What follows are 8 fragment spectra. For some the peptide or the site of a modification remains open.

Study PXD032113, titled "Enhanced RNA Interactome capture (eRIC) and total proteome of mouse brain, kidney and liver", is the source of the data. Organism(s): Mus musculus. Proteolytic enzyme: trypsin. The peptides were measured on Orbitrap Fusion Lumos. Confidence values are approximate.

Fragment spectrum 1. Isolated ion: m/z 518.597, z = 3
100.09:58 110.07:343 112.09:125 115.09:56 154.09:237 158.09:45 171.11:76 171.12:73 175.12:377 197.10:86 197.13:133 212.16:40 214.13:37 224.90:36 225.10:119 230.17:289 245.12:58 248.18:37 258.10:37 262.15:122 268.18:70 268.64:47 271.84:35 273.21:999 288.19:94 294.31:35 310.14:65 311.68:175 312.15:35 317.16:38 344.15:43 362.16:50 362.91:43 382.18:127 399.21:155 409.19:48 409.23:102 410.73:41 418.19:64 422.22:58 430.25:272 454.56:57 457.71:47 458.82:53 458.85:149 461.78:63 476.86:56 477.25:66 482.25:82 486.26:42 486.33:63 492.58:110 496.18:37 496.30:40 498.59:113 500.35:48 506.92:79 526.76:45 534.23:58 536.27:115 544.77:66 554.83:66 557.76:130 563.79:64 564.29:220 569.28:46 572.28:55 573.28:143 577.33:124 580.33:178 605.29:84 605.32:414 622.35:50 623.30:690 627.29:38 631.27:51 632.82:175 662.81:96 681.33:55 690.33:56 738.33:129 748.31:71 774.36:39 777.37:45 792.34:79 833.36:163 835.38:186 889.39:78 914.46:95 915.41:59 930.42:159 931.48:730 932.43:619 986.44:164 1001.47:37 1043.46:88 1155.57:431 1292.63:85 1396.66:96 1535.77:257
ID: no peptide assigned

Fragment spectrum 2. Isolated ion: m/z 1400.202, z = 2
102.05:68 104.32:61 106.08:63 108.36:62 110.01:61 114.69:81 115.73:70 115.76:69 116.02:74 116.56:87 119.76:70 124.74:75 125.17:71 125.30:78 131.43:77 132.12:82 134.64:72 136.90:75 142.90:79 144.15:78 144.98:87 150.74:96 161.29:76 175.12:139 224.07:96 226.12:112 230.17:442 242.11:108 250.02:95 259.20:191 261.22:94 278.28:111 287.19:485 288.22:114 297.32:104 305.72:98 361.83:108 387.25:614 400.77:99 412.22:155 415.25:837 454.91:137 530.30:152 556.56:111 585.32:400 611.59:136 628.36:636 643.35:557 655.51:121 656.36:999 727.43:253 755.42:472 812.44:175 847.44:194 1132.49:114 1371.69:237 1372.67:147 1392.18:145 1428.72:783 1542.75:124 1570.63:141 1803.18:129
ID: [+229.1629]-GQP[+15.9949]GAVGPQGYNGP[+15.9949]P[+15.9949]GLQGFP[+15.9949]GLQGR, 70%
Explained peaks:
175.12  y1
226.12  int(PQ)
230.17  intact tag
242.11  int(QP[+15.9949])
259.20  a1
287.19  b1
387.25  a2
412.22  int(P[+15.9949]GLQ)
415.25  b2
530.30  y5
585.32  b4
628.36  a5
643.35  y6
656.36  b5
727.43  a6
755.42  b6
812.44  b7
847.44  y8
1371.69  b12
1542.75  y15

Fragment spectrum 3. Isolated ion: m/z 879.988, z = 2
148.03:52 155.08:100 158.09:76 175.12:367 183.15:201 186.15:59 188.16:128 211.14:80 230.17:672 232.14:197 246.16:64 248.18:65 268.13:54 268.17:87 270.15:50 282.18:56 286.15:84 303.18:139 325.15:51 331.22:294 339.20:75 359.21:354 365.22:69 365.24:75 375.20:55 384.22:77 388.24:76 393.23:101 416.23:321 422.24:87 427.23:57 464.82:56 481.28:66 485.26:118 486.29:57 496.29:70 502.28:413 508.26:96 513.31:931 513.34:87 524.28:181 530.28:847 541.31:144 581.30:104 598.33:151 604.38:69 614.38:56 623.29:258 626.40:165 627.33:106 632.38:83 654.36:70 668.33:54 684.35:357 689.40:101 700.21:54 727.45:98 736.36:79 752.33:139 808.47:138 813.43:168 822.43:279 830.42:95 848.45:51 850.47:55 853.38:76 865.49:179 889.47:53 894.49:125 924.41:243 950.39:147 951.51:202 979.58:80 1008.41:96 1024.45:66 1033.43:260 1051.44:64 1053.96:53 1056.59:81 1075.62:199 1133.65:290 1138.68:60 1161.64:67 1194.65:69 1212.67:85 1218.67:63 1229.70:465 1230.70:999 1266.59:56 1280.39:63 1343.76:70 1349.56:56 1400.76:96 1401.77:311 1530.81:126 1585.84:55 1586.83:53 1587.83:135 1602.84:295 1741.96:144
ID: [+229.1629]-EGNPGPLGPIGPP[+15.9949]GVR, 75%
Explained peaks:
158.09  y1-NH3
175.12  y1
230.17  intact tag
268.13  int(GPP[+15.9949])
268.17  int(GPL)
270.15  int(P[+15.9949]GV)
325.15  int(GPP[+15.9949]G)
331.22  a1
359.21  b1
365.22  int(PGPL)
388.24  a2
416.23  b2
422.24  int(PGPLG)
427.23  y4-NH3
481.28  y10-NH3^2
502.28  a3
524.28  y5-NH3
530.28  b3
541.31  y5
581.30  y6-NH3
598.33  y6
627.33  b4
684.35  b5
808.47  y8
865.49  y9
894.49  b7
951.51  b8
1075.62  y11
1133.65  a10
1161.64  b10
1212.67  y13-NH3
1218.67  b11
1229.70  y13
1400.76  y15

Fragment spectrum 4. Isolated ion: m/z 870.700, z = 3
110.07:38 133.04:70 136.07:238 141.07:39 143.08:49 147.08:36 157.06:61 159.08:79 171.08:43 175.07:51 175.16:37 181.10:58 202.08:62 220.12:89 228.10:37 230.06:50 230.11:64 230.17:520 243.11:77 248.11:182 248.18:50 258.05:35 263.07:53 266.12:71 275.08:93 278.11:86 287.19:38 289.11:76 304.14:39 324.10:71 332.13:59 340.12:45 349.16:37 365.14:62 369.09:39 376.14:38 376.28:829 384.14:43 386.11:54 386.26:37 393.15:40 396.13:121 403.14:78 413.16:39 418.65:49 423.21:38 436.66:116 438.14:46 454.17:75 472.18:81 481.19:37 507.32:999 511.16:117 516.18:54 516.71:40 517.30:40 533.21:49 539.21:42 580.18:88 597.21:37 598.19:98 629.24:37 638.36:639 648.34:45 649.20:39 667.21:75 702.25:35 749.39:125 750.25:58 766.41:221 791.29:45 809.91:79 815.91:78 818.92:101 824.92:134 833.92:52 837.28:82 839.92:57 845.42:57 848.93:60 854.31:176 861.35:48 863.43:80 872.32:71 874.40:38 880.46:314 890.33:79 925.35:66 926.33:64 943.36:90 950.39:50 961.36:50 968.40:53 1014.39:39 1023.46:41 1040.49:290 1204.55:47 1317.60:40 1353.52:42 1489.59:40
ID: QHM[+15.9949]DSSTSAASSSNYC[+57.0215]NQMMK[+229.1629], 99%
Modified residues: oxidation on M3, carbamidomethylation on C16 and a TMT 6/10/11-plex tag on K21
Monoisotopic mass: 2609.0817 Da
Bond coverage: 13 of 20
Explained peaks:
110.07  imm. H
133.04  imm. C(cam)
136.07  imm. Y
141.07  int(SA-H2O)
143.08  int(AA)
147.08  int(SS-CO)
157.06  int(SS-H2O)
159.08  int(SA)
175.07  int(SS)
202.08  int(SN)
230.11  int(SAA)
230.17  intact tag
243.11  int(NQ)
248.11  b2-H2O
263.07  int(M[+15.9949]D)
266.12  b2
275.08  int(C[+57.0215]N)
278.11  int(NY)
289.11  int(SSN)
324.10  int(YC[+57.0215])
349.16  b3-CH4SO
365.14  int(SNY)
376.14  int(SSSN)
376.28  y1
393.15  b7-H2O^2
396.13  b3-NH3
403.14  int(C[+57.0215]NQ)
413.16  b3
436.66  b8-H2O^2
438.14  int(NYC[+57.0215])
472.18  b9-H2O^2
481.19  b9^2
507.32  y2
511.16  b4-NH3
516.71  b10^2
597.21  b5-H2O
598.19  b5-NH3
638.36  y3
702.25  b6
749.39  y4-NH3
766.41  y4
863.43  y5-NH3
872.32  b8-H2O
880.46  y5
890.33  b8
943.36  b9-H2O
961.36  b9
968.40  b10-CH4SO
1014.39  b10-H2O
1023.46  y6-NH3
1040.49  y6
1317.60  y8

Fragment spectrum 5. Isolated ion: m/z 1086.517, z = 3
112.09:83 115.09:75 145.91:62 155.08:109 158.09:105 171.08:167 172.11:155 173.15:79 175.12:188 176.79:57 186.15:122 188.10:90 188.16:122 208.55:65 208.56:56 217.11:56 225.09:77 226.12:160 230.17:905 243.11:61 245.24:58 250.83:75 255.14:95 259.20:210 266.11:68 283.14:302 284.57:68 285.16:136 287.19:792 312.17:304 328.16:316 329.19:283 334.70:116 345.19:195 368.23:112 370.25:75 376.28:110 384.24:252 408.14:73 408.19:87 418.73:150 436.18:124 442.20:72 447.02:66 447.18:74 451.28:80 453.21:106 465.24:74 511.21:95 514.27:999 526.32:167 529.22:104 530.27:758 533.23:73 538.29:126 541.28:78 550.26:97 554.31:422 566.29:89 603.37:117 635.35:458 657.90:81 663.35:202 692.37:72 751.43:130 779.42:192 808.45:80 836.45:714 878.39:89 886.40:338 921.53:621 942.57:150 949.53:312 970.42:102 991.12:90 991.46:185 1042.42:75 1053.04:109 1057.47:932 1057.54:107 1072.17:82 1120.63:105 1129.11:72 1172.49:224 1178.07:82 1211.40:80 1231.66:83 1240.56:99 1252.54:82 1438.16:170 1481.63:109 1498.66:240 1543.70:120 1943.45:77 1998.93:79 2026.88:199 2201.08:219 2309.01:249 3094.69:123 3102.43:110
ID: [+229.1629]-GPP[+15.9949]GPQGLPGQP[+15.9949]GTAGEP[+15.9949]GRDGNPGSDGQP[+15.9949]GR, 20%; else [+229.1629]-GPP[+15.9949]GPQGLPGQP[+15.9949]GTAGEP[+15.9949]GRDGNP[+15.9949]GSDGQPGR, 20%
The site of the modification is ambiguous.
Explained peaks, taking the likeliest candidate:
112.09  imm. R-NH3
155.08  int(GP)
158.09  y1-NH3
171.08  int(P[+15.9949]G)
175.12  y1
226.12  int(PQ)
230.17  intact tag
259.20  a1
283.14  int(GPQ)
287.19  b1
328.16  y3-NH3
345.19  y3
384.24  b2
442.20  int(P[+15.9949]GRD)
453.21  int(P[+15.9949]GPQG)
526.32  a4
529.22  int(P[+15.9949]GTAGE)
530.27  y5
550.26  int(PP[+15.9949]GPQG)
554.31  b4
566.29  int(P[+15.9949]GPQGL)
751.43  a6
779.42  b6
808.45  a7
836.45  b7
878.39  y18^2
886.40  y9
921.53  a8
949.53  b8
991.12  y31^3
991.46  y31^3 iso1
1057.47  y11
1172.49  y12
1178.07  b23-NH3^2
1231.66  b11
1481.63  y15-NH3
1498.66  y15
2026.88  y21
2201.08  b21
2309.01  y24

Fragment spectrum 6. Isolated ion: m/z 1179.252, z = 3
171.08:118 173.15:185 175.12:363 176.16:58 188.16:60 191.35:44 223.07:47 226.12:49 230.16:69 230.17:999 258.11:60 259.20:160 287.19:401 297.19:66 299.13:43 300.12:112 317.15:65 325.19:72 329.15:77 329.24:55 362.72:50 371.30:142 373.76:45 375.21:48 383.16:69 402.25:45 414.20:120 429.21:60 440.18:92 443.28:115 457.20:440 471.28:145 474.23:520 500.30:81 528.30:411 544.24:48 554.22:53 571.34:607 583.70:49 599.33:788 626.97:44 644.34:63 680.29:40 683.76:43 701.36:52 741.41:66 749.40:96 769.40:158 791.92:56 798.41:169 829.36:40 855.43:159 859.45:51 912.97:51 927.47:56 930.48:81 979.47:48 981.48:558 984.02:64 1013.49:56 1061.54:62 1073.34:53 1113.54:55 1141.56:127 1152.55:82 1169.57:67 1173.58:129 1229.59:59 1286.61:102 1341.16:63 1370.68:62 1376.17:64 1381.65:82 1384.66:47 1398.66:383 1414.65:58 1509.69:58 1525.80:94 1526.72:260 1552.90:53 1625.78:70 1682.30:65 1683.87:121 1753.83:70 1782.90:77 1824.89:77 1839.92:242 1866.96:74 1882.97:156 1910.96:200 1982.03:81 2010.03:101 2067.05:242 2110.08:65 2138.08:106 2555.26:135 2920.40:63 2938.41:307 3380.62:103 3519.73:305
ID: [+229.1629]-GPSGAP[+15.9949]GP[+15.9949]DGNK[+229.1629]GEAGAVGAP[+15.9949]GSAGASGPGGLP[+15.9949]GER, 65%
Explained peaks:
171.08  int(P[+15.9949]G)
175.12  y1
230.17  intact tag
258.11  int(GEA)
259.20  a1
287.19  b1
299.13  int(GAP[+15.9949]G)
300.12  int(P[+15.9949]GE)
325.19  int(PGGL)
329.15  int(SGAP[+15.9949])
443.28  a3
457.20  y4-NH3
471.28  b3
474.23  y4
500.30  a4
528.30  b4
571.34  a5
599.33  b5
644.34  y6
701.36  y7
741.41  a7
769.40  b7
791.92  b13^2
798.41  y8
855.43  y9
979.47  b9-H2O
1013.49  y11
1141.56  y13
1173.58  precursor-NH3^3
1341.16  b27^2
1398.66  y16
1509.69  y18-NH3
1525.80  b12
1526.72  y18
1625.78  y19
1753.83  y21
1782.90  b15
1824.89  y22
1839.92  b16
1882.97  a17
1910.96  b17
1982.03  a18
2010.03  b18
2067.05  b19
2110.08  a20
2138.08  b20
2920.40  y31-NH3

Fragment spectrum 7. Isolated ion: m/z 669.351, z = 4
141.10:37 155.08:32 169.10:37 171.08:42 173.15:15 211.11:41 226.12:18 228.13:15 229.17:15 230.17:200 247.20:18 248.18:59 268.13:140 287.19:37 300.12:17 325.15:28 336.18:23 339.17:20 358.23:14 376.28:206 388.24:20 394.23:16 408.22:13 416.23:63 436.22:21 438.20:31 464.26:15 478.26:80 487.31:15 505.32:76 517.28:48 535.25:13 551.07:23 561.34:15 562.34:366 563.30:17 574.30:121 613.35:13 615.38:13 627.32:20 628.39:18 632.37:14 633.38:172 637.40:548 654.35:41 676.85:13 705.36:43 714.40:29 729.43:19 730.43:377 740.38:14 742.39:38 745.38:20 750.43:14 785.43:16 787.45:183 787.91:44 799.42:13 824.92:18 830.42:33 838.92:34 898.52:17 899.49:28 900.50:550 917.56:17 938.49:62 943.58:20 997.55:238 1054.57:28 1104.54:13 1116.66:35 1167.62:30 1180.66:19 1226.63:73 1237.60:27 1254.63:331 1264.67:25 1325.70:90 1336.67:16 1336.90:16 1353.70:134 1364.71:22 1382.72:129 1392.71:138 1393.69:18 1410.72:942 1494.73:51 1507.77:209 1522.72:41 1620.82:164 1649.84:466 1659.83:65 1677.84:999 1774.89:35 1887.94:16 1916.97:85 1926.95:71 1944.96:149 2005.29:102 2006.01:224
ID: [+229.1629]-GETGPAGRP[+15.9949]GEVGPP[+15.9949]GPP[+15.9949]GPAGEK[+229.1629], 75%
Explained peaks:
141.10  int(PA-CO)
155.08  int(GP)
169.10  int(PA)
171.08  int(P[+15.9949]G)
211.11  int(PP[+15.9949])
226.12  int(GPA)
230.17  intact tag
268.13  int(GPP[+15.9949])
287.19  b1
300.12  int(P[+15.9949]GE)
325.15  int(GPP[+15.9949]G)
339.17  int(P[+15.9949]GPA)
376.28  y1
388.24  a2
394.23  y6^2
416.23  b2
436.22  int(PP[+15.9949]GPA)
438.20  int(P[+15.9949]GPP[+15.9949]G)
478.26  b8^2
487.31  y2-H2O
505.32  y2
517.28  b3
535.25  int(PP[+15.9949]GPP[+15.9949]G)
562.34  y3
563.30  b10^2
574.30  b4
633.38  y4
714.40  a6
730.43  y5
742.39  b6
745.38  b14-H2O^2
787.45  y6
799.42  b7
830.42  b16-H2O^2
900.50  y7
938.49  y17^2
997.55  y8
1054.57  y9
1167.62  y10
1226.63  a11
1237.60  b11-NH3
1254.63  b11
1264.67  y11
1325.70  a12
1336.67  b12-NH3
1353.70  b12
1382.72  a13
1392.71  b13-H2O
1393.69  b13-NH3
1410.72  b13
1507.77  b14
1620.82  b15
1649.84  a16
1659.83  b16-H2O
1677.84  b16
1774.89  b17
1887.94  b18
1916.97  a19
1926.95  b19-H2O
1944.96  b19

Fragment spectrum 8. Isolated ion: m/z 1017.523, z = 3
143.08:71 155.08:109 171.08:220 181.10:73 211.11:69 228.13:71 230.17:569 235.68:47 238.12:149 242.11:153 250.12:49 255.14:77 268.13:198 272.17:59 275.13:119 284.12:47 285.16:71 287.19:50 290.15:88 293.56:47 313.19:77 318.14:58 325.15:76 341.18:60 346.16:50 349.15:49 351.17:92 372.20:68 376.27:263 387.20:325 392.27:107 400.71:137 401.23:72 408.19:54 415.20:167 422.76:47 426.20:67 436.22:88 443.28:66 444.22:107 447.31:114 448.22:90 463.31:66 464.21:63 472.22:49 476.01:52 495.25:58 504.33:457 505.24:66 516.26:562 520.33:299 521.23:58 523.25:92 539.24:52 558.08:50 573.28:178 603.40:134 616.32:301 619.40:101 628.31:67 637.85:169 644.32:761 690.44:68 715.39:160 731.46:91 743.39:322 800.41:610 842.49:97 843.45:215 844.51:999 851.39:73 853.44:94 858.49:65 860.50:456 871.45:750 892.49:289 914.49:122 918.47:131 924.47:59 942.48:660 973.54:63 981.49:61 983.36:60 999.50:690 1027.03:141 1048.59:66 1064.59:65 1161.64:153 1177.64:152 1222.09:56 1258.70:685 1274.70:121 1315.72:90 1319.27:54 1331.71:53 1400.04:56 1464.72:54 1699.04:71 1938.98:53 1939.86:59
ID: [+229.1629]-GNDGAVGAAGPP[+15.9949]GPTGPTGP[+15.9949]P[+15.9949]GFP[+15.9949]GAVGAK[+229.1629], 60%
Explained peaks:
143.08  int(AA)
155.08  int(GP)
171.08  int(P[+15.9949]G)
211.11  int(PP[+15.9949])
228.13  int(GAV)
230.17  intact tag
242.11  int(P[+15.9949]GA)
268.13  int(GPP[+15.9949])
284.12  int(GP[+15.9949]P[+15.9949])
285.16  int(GAVG)
287.19  b1
318.14  int(P[+15.9949]GF)
325.15  int(GPP[+15.9949]G)
341.18  int(P[+15.9949]GAV)
376.27  y1
401.23  b2
422.76  y7^2
426.20  int(P[+15.9949]GPTG)
447.31  y2
504.33  y3
516.26  b3
523.25  int(PP[+15.9949]GPTG)
539.24  int(PTGP[+15.9949]P[+15.9949]G)
573.28  b4
603.40  y4
616.32  a5
637.85  y11^2
644.32  b5
715.39  a6
731.46  y6
743.39  b6
800.41  b7
843.45  a8
844.51  y7
853.44  b8-H2O
871.45  b8
914.49  a9
924.47  b9-H2O
942.48  b9
981.49  b10-H2O
999.50  b10
1048.59  y9
1161.64  y10
1274.70  y11
1331.71  y12
1464.72  b15